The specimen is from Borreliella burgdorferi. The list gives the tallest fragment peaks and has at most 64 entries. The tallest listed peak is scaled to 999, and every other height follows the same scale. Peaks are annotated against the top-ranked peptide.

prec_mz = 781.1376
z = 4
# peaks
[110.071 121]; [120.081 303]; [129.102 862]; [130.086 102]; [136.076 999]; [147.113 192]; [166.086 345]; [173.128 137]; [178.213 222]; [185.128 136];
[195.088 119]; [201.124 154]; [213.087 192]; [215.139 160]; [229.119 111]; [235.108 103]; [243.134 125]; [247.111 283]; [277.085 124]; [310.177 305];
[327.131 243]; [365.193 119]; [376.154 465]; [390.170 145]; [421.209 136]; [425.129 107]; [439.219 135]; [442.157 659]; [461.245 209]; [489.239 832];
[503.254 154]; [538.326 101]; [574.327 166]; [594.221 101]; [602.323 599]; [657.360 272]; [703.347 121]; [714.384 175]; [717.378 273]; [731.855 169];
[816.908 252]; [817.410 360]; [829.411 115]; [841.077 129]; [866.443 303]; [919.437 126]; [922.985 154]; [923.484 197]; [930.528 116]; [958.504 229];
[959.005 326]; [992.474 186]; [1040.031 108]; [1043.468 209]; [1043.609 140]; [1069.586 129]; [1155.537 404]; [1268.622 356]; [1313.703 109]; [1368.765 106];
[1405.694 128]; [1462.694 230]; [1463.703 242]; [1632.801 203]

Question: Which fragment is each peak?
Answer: 110.071: imm H | 120.081: imm F | 129.102: y1-H2O | 130.086: y1-NH3 | 136.076: imm Y | 147.113: y1 | 185.128: int. AL | 195.088: int. GH | 213.087: int. PD | 215.139: int. EL-CO | 235.108: int. YA | 243.134: int. EL | 247.111: b2 | 277.085: int. M(ox)E | 310.177: y2 | 327.131: int. YY | 365.193: int. GIGH | 376.154: b3 | 390.170: int. M(ox)EL | 421.209: y3-H2O | 439.219: y3 | 442.157: int. YYD | 461.245: a4 | 489.239: b4 | 503.254: int. M(ox)ELI | 538.326: b5-CH4SO | 574.327: a5 | 602.323: b5 | 703.347: y10++ | 714.384: y5 | 731.855: y11++ | 816.908: y13++ | 817.410: y13++ 13C | 829.411: y6 | 866.443: y14++ | 922.985: y15++ | 923.484: y15++ 13C | 958.504: y16++ | 959.005: y16++ 13C | 992.474: y7 | 1040.031: y17++ | 1043.468: b9 | 1155.537: y8 | 1268.622: y9 | 1405.694: y10 | 1462.694: y11 | 1463.703: y11 13C | 1632.801: y13

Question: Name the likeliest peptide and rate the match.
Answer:
- VM(ox)ELIPDNDYALVGIGHLYYDFKEYK | 0.99

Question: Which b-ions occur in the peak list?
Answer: b2, b3, b4, b5 and b9.

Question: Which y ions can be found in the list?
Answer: y1, y2, y3, y5, y6, y7, y8, y9, y10, y11, y13, y14, y15, y16 and y17.

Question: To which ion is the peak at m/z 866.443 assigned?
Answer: mz=866.443; ion=y14++; description=the last 14 residues (VGIGHLYYDFKEYK), charge 2+